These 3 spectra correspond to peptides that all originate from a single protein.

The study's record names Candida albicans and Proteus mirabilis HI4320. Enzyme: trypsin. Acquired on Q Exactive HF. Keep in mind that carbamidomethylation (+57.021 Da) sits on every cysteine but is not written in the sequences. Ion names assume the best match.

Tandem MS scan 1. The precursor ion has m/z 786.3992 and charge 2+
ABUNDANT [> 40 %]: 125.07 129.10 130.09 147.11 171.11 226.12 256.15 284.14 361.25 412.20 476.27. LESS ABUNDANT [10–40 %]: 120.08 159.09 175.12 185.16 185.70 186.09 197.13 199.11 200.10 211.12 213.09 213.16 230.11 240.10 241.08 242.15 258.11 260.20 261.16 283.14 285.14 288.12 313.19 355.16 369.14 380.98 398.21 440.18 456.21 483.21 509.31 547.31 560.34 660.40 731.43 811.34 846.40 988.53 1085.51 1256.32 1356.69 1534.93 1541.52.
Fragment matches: 147.11 y(1) +K | 260.20 y(2) +I | 361.25 y(3) +T | 476.27 y(4) +D | 547.31 y(5) +A | 660.40 y(6) +L | 731.43 y(7) +A | 988.53 y(9) +EQ | 199.11 b(2) +TP | 456.21 b(4) +QE | 129.10 y(1)-H2O | 130.09 y(1)-NH3 | 171.11 a(2) | 288.12 internal ADT | 313.19 internal QAL | 355.16 internal PQE
Likeliest peptide: TPQEQEQALADTIK (very strong)

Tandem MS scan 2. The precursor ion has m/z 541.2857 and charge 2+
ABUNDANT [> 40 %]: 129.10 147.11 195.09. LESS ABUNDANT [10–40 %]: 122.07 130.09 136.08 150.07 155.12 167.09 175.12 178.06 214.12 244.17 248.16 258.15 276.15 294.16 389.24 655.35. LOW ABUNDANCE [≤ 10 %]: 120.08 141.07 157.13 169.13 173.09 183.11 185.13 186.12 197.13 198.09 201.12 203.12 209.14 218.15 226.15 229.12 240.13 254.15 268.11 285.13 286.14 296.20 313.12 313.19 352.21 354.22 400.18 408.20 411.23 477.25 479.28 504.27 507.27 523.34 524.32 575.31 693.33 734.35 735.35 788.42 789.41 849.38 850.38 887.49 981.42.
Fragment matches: 147.11 y(1) +K | 276.15 y(2) +E | 389.24 y(3) +L | 504.27 y(4) +D | 575.31 y(5) +A | 788.42 y(7) +NV | 887.49 y(8) +V | 195.09 b(2) +GH | 294.16 b(3) +V | 408.20 b(4) +N | 507.27 b(5) +V | 693.33 b(7) +AD | 129.10 y(1)-H2O | 130.09 y(1)-NH3 | 258.15 y(2)-H2O | 167.09 a(2) | 479.28 a(5) | 186.12 internal VN-CO | 201.12 internal DL-CO | 214.12 internal VN | 229.12 internal DL | 286.14 internal VAD | 313.19 internal VNV | 400.18 internal NVAD
Likeliest peptide: GHVNVADLEK (very strong)

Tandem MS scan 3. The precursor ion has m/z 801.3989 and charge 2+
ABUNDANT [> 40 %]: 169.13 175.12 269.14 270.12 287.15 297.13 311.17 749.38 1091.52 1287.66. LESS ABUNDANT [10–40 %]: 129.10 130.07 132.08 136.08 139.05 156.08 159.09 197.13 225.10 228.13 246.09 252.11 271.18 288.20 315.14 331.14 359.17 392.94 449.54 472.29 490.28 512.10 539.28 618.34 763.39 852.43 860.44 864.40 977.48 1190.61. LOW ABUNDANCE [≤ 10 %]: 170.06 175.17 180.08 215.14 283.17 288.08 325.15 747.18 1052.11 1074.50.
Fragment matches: 175.12 y(1) +R | 288.20 y(2) +L | 490.28 y(4) +AM | 618.34 y(5) +Q | 749.38 y(6) +M | 864.40 y(7) +D | 977.48 y(8) +L | 1091.52 y(9) +N | 1190.61 y(10) +V | 1287.66 y(11) +P | 315.14 b(2) +QW | 271.18 y(2)-NH3 | 1074.50 y(9)-NH3 | 297.13 b(2)-H2O | 287.15 a(2) | 169.13 internal PV-CO | 197.13 internal PV | 228.13 internal NL | 311.17 internal PVN | 331.14 internal MQA | 539.28 internal PVNLD | 159.09 Imm-W
Likeliest peptide: QWPVNLDMQAMLR (very strong)

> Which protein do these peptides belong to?
Exported protein (PMI3391, B4F292, Proteus mirabilis).

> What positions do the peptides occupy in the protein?
TPQEQEQALADTIK (210-223), QWPVNLDMQAMLR (302-314), GHVNVADLEK (838-847).

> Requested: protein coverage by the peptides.
Coverage = 37/1272 residues = 3%.